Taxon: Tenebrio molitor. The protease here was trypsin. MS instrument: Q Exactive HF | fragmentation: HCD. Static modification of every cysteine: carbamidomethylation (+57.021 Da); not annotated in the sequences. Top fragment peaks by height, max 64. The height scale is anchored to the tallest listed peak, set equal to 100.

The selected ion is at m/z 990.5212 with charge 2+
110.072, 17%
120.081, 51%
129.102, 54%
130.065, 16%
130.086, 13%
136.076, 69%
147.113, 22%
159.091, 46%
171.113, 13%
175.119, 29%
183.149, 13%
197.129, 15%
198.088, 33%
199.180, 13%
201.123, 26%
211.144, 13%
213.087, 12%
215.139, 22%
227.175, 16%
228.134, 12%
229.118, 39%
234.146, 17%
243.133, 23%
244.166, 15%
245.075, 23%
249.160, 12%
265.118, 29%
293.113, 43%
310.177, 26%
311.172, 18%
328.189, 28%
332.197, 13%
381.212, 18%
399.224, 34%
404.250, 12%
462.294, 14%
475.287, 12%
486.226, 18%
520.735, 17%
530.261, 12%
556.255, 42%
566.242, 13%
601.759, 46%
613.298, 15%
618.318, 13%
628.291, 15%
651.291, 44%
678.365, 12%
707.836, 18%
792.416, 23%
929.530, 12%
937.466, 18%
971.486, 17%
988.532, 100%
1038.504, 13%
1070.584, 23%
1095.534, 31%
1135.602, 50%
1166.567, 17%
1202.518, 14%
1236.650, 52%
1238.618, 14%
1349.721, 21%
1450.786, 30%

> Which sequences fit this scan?
EVVAMTLTFPVNSETLTK
Chance of being right: 99%

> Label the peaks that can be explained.
120.081 is Imm-F, 129.102 is y1-H2O, 130.086 is y1-NH3, 147.113 is y1, 201.123 is a2, 229.118 is b2, 310.177 is b3-H2O, 311.172 is int. PVN, 328.189 is b3, 381.212 is b4-H2O, 399.224 is b4, 462.294 is y4, 530.261 is b5, 613.298 is b6-H2O, 628.291 is int. PVNSET, 678.365 is y6, 792.416 is y7, 971.486 is y9-NH3, 988.532 is y9, 1135.602 is y10, 1236.650 is y11, 1349.721 is y12, 1450.786 is y13

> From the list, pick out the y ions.
y1, y4, y6, y7, y9, y10, y11, y12 and y13.